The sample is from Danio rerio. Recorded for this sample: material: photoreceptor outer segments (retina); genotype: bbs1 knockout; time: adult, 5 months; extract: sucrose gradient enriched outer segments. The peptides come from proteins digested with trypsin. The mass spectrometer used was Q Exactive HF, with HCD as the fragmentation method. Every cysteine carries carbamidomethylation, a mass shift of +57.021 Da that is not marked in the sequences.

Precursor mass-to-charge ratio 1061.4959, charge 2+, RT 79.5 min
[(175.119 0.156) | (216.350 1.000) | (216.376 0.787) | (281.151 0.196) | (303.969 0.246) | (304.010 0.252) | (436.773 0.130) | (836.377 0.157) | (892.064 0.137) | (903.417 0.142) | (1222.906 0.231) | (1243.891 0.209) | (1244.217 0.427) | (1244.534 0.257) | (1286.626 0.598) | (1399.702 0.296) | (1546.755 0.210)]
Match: STNGDTFLGGEDFDQHLLR
Confidence: low, 60%
Next best: none close
Peak annotations: 175.12 y1, 836.38 b8, 1286.63 y11, 1399.70 y12, 1546.76 y13